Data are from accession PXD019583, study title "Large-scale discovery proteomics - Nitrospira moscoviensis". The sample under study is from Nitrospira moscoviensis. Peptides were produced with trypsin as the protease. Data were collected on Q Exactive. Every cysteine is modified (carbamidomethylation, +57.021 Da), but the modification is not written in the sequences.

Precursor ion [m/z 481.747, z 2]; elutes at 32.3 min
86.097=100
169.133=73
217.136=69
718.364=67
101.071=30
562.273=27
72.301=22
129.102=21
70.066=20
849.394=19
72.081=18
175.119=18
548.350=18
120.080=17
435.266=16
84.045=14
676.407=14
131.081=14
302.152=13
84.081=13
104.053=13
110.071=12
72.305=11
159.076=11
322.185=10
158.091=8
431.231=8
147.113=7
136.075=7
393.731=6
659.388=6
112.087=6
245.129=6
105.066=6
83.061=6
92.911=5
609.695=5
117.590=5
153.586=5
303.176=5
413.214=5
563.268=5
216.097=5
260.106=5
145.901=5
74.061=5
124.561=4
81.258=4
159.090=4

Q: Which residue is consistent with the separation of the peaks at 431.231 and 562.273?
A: The spacing of 131.042 matches methionine (M), whose residue mass is 131.040.

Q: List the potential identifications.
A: IMGVMQAGR, probability 0.99

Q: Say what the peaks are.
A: 72.081 (V immonium); 84.045 (Q-NH3 immonium); 86.097 (L/I immonium); 101.071 (Q immonium); 104.053 (M immonium); 112.087 (R-NH3 immonium); 158.091 (y1-NH3+); 175.119 (y1+); 217.136 (a2+); 245.129 (b2+); 260.106 (internal MQ); 302.152 (b3+); 303.176 (y3+); 431.231 (y4+); 562.273 (y5+); 718.364 (y7+); 849.394 (y8+)